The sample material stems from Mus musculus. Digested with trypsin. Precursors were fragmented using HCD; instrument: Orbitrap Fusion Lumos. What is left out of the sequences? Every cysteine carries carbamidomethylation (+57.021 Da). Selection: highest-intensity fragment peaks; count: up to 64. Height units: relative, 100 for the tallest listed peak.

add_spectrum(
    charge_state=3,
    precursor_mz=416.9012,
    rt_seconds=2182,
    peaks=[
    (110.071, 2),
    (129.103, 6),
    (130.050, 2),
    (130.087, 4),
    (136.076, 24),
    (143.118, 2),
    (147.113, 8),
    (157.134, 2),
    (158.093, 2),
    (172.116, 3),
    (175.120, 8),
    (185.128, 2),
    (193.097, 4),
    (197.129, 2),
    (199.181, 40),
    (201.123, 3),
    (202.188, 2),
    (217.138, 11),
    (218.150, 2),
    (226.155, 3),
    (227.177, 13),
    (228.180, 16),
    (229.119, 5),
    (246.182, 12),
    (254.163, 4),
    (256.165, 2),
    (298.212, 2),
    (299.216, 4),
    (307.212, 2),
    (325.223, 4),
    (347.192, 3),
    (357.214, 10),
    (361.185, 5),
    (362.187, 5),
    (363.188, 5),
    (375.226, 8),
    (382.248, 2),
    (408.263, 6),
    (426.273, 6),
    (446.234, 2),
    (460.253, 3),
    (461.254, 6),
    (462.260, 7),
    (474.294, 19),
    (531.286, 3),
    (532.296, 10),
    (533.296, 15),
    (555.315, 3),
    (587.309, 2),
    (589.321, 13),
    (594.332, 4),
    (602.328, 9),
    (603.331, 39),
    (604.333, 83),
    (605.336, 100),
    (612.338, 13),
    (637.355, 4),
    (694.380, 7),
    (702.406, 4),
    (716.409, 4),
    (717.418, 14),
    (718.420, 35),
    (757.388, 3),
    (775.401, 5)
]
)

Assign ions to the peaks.
y1 +K at 147.113, y2 +V at 246.182, y3 +E at 375.226, y4 +V at 474.294, y5 +Y at 637.355, y6 +G at 694.380, b2 +KP at 226.155, b3 +V at 325.223, b4 +T at 426.273, b5 +E at 555.315, b6 +G at 612.338, b7 +Y at 775.401, y1-H2O at 129.103, y1-NH3 at 130.087, y3-H2O at 357.214, b3-H2O at 307.212, b4-H2O at 408.263, b6-H2O at 594.332, b7-H2O at 757.388, imm Y at 136.076

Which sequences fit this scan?
KPVTEGYVEVK - high

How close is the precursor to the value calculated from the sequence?
Calculated m/z: 416.8993; error: +4.5 ppm.

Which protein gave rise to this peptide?
Lysyl oxidase homolog 2 (Loxl2, P58022), residues 202 to 212.